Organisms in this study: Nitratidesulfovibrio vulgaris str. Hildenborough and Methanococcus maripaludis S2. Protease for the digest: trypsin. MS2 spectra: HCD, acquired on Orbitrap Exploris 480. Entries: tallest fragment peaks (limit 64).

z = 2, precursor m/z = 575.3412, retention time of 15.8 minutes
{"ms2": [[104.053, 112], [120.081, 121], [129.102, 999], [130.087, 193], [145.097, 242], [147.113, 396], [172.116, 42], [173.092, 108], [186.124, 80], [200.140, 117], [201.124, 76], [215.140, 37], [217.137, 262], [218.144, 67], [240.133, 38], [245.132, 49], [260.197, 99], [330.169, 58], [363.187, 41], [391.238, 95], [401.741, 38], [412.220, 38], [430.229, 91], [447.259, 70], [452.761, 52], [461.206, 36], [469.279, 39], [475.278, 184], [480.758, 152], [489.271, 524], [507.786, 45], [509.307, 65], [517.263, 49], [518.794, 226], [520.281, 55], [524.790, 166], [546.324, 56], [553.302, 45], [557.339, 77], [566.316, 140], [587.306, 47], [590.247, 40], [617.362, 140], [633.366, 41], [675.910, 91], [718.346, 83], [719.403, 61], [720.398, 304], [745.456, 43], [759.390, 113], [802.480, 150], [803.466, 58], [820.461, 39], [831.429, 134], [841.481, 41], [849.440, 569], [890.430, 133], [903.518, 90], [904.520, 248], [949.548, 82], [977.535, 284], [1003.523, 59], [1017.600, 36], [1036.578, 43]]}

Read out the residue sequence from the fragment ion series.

Neutral precursor mass: 1148.668 Da, from m/z 575.3412 at charge 2+.

y ladder as read from the C-terminus, with water plus a proton (19.018) as the base:
y1 147.113: +128.095 = K
y(n) 447.259: +300.146 = residues not identified by this step
y(n) 546.324: +99.065 = V
y(n) 617.362: +71.038 = A
y(n) 745.456: +128.094 = K
y(n) 802.480: +57.024 = G
y(n) 949.548: +147.068 = F
y(n) 1036.578: +87.030 = S
Taking the last y ion from MH+ leaves 113.10 = L/I

Combined: LSFGKAV[gap 300.146]K. These steps give only the mass of each gap. I and L are not distinguished.

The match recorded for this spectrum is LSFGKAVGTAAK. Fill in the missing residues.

300.146: GTAA, 300.143 by calculation
Whole peptide: calculated 1148.655 Da, measured 1148.668.

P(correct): 0.90
Fragment assignments:
immonium F 120.081
y1-H2O 129.102
y1-NH3 130.087
y1 147.113
y2-H2O 200.140
b2 201.124
y9²⁺ 401.741
y5-NH3 430.229
y5 447.259
y10²⁺ 475.278
y11²⁺ 518.794
y6 546.324
y7 617.362
y8 745.456
y9 802.480
y10 949.548
y11 1036.578
Looks chimeric with: TAKESLEMIK/2 at m/z 575.31, with b2 173.092, y2 260.197, y3 391.238, b5 517.263, y4 520.281, y5 633.366, y6 720.398, b7 759.390, y7 849.440, b8 890.430, y8 977.535